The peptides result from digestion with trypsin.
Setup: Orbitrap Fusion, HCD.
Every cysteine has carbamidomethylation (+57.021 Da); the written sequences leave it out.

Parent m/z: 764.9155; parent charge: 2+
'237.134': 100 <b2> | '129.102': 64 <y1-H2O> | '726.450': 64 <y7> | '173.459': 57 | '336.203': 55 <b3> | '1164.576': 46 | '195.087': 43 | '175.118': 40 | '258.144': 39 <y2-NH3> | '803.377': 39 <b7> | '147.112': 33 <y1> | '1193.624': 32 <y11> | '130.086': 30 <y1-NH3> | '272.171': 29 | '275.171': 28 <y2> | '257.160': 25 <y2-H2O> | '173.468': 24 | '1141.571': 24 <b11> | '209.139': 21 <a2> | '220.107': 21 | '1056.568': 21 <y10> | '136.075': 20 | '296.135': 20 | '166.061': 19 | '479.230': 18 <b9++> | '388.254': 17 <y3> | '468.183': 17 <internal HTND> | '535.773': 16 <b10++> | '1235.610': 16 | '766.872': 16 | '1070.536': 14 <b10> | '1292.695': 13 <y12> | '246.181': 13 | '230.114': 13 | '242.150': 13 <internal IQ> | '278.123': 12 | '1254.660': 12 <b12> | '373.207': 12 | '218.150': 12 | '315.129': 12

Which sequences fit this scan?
{"VHVHTNDPGLAIQK": 0.99}

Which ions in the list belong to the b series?
b2, b3, b7, b9, b10, b11 and b12.

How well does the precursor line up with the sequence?
Calculated m/z 764.9152 implies an error of +0.4 ppm.

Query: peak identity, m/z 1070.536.
The peak at m/z 1070.536 comes from b10, that is, the first 10 residues (VHVHTNDPGL), charge 1+.